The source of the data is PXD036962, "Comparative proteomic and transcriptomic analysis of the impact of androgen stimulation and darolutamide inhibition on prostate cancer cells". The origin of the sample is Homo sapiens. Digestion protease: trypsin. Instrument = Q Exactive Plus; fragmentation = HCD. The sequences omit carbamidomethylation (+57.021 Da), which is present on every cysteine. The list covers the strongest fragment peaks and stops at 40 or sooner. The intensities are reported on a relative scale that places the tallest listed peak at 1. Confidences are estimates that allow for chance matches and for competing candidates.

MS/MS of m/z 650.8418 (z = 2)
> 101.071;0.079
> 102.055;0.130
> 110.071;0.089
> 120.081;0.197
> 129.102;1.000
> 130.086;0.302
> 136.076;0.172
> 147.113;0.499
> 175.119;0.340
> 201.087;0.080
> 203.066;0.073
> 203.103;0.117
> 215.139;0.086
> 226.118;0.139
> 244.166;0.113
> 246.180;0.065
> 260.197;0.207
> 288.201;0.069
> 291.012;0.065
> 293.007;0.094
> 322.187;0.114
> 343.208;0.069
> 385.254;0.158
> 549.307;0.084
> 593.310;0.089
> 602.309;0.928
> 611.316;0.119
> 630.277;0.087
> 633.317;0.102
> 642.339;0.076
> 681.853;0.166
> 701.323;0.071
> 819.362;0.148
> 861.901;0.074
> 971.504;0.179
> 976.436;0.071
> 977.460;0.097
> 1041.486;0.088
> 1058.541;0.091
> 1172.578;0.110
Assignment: KNSPQEEVELK
Certainty: 99%
Mods: none
Matched intensity: 41%
Backbone bonds with an ion: 5 of 10
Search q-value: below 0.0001
Protein match: BAG family molecular chaperone regulator 1 (BAG1, Q99933)
Measured neutral mass: 1299.669 Da
Stretches of unproven order: P4-E9
Annotation:
101.071: imm Q
102.055: imm E
129.102: y1-H2O
130.086: y1-NH3
147.113: y1
226.118: b2-NH3
260.197: y2
971.504: y8
1041.486: b9
1058.541: y9
1172.578: y10